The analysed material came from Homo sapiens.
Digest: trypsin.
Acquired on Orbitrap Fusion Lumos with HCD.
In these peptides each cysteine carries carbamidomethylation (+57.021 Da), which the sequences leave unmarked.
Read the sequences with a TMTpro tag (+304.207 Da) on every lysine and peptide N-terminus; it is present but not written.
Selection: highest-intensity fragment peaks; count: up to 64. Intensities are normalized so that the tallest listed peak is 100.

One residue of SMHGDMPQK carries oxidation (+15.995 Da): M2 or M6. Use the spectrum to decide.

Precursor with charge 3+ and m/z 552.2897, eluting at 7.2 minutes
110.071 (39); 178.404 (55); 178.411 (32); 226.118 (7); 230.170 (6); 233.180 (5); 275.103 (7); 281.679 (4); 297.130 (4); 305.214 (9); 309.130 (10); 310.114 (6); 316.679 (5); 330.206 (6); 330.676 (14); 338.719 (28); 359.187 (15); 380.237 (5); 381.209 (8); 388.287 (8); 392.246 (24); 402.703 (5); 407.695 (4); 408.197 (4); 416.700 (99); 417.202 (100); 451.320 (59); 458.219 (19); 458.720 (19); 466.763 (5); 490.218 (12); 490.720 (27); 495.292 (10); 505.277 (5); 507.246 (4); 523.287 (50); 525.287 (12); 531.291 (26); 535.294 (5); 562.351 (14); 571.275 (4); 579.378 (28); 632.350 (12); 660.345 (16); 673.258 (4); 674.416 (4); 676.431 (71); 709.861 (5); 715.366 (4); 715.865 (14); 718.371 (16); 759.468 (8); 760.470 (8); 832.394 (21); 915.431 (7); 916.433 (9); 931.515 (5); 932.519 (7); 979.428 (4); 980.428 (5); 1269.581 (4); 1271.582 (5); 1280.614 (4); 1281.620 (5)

b5++ at 416.700, b2+ at 523.287 and b5+ at 832.394 will fit M6 but will not fit M2. M6 is the modified position, so the peptide reads SMHGDM(ox)PQK.

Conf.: 99%
Fragment ions: b5++ 13C (417.202); b5++ (416.700); y3+ (676.431); y1+ (451.320); b2+ (523.287); H immonium (110.071); y3++ (338.719); y2+ (579.378); b1+ (392.246); b5+ (832.394); b3+ (660.345); b4++ (359.187); b3++ (330.676); y2-NH3+ (562.351); b6++ (490.218); a3+ (632.350); a2+ (495.292); whole tag (305.214); y4-CH4SO+ (759.468); b6-CH4SO+ (915.431); PQ internal (226.118); HGD internal (310.114); y3-NH3++ (330.206); b2-H2O+ (505.277); y6-CH4SO+ (931.515); b6+ 13C (980.428); b6+ (979.428); y2-NH3++ (281.679); b5-H2O++ 13C (408.197); b5-H2O++ (407.695)